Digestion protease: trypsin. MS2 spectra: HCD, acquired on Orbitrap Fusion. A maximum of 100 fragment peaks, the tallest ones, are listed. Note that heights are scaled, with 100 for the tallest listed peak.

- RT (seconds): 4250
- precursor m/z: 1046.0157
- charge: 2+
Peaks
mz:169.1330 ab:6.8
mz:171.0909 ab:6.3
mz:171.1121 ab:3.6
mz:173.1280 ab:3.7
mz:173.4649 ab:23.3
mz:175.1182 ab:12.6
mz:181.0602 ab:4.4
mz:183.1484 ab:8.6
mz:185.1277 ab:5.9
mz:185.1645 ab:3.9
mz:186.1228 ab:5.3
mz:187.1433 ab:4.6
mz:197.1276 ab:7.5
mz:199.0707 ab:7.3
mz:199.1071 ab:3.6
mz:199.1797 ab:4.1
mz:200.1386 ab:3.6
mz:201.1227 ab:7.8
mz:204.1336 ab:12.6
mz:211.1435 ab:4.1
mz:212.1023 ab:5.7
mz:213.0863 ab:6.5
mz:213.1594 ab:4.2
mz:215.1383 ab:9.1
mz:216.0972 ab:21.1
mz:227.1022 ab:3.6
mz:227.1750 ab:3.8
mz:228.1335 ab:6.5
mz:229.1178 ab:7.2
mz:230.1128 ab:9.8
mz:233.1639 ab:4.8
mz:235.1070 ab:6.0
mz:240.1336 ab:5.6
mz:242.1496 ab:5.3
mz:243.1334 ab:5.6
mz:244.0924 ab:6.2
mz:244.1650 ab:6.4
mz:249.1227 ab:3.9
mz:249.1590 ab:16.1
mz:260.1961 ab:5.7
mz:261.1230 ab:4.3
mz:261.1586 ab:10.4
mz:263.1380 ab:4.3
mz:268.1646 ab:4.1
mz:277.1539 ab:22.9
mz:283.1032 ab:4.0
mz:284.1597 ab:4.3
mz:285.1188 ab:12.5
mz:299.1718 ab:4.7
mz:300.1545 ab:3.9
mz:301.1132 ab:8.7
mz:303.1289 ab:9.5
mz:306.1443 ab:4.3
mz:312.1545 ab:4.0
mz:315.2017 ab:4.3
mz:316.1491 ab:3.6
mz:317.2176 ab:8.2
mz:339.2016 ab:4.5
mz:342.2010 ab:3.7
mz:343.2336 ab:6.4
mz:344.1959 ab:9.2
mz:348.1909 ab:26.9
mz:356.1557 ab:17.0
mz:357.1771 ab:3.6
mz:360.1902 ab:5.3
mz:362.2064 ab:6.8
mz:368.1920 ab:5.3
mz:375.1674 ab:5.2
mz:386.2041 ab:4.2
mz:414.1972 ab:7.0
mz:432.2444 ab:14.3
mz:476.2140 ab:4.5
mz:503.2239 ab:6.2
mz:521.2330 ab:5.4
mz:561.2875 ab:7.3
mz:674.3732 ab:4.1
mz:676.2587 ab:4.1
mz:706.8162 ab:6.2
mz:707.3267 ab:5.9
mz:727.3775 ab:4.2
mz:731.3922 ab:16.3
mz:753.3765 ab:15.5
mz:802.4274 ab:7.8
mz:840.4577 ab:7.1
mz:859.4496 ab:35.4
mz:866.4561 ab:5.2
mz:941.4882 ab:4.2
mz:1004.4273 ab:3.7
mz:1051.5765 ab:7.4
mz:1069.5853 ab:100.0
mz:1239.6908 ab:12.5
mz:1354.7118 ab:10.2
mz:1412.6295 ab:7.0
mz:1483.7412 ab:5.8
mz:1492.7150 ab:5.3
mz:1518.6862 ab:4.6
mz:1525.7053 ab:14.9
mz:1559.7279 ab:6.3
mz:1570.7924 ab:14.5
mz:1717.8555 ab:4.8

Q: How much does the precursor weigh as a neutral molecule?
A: Neutral mass: 2090.017 Da; formula: (m/z − 1.00728) × 2.

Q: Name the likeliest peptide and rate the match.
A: TQSAFSDDGLPIGAGLEDLGK [high, 99%]

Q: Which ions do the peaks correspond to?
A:
- 204.1336: y2 +GK
- 317.2176: y3 +L
- 432.2444: y4 +D
- 561.2875: y5 +E
- 674.3732: y6 +L
- 731.3922: y7 +G
- 802.4274: y8 +A
- 859.4496: y9 +G
- 1069.5853: y11 +PI
- 1239.6908: y13 +GL
- 1354.7118: y14 +D
- 230.1128: b2 +TQ
- 186.1228: y2-H2O
- 1051.5765: y11-H2O
- 212.1023: b2-H2O
- 213.0863: b2-NH3
- 1004.4273: b10-H2O
- 242.1496: int. IGA
- 268.1646: int. GLP
- 299.1718: int. IGAG
- 300.1545: int. GLE
- 306.1443: int. SAF
- 339.2016: int. PIGA

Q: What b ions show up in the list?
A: b2.